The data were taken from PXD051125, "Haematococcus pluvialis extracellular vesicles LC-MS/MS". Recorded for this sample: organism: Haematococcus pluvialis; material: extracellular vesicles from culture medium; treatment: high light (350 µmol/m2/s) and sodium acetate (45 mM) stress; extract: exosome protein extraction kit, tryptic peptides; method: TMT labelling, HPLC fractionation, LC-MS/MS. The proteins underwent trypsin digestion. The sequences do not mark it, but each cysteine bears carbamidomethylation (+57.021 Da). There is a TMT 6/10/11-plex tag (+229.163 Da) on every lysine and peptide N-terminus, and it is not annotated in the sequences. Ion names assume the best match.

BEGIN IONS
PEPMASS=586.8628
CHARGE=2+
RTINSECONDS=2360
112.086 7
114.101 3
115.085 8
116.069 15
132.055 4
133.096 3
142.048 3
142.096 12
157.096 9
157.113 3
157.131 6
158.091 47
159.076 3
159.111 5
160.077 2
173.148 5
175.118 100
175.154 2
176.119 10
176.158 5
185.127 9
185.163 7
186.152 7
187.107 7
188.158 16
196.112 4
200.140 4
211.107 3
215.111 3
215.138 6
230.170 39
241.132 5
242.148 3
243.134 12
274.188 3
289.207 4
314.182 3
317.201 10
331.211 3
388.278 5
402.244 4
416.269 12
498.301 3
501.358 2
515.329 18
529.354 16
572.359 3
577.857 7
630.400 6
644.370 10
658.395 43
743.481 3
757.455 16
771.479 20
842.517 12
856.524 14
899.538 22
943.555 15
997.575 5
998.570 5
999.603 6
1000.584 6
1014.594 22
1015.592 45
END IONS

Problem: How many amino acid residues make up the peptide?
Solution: A total of 9 residues.

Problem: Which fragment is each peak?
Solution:
mz,ion
175.12,y1 +R
274.19,y2 +V
331.21,y3 +G
402.24,y4 +A
515.33,y5 +L
644.37,y6 +E
757.46,y7 +L
856.52,y8 +V
317.20,b1 +S
416.27,b2 +V
529.35,b3 +L
658.40,b4 +E
771.48,b5 +L
842.52,b6 +A
899.54,b7 +G
158.09,y1-NH3
314.18,y3-NH3
498.30,y5-NH3
289.21,a1
388.28,a2
501.36,a3
630.40,a4
743.48,a5
577.86,p-H2O²⁺
157.10,int(GV)
185.13,int(LA)
215.14,int(LE-CO)
242.15,int(LAG)
243.13,int(LE)
112.09,imm(R-NH3)
230.17,intact tag
176.12,y1 13C

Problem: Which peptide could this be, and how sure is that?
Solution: SVLELAGVR [0.99]

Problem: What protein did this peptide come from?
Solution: S5 DRBM domain-containing protein (HaLaN_15900, A0A699ZBD0, Haematococcus lacustris), residues 516 to 524 (other genes whose proteins hold it: 2).

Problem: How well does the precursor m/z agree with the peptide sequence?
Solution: Calculated m/z 586.8637 implies an error of -1.5 ppm.